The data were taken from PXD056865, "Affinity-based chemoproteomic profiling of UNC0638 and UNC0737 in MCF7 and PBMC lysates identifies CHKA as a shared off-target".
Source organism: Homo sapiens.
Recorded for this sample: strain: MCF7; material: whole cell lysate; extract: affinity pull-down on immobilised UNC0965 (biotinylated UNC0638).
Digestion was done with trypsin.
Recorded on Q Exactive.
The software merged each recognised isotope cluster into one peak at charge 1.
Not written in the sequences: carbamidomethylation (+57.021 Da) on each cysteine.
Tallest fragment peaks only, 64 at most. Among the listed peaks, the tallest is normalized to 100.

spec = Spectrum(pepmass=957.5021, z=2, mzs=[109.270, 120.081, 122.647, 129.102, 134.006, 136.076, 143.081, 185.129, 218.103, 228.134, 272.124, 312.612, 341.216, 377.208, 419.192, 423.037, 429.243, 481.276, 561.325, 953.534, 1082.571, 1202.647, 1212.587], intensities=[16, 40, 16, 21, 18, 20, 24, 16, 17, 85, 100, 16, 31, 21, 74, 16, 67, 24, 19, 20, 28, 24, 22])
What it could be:
- [+43.0058]-VEFATLQEALAHALTEK - 35%
Observed mass: 1912.990 Da
Labelled peaks:
| m/z | ion |
|---|---|
| 120.081 | F immonium |
| 129.102 | y_1-H2O |
| 143.081 | b_1 |
| 185.129 | AL internal |
| 272.124 | b_2 |
| 377.208 | y_3 |
| 419.192 | b_3 |
| 561.325 | y_5 |
| 953.534 | y_9 |
| 1082.571 | y_10 |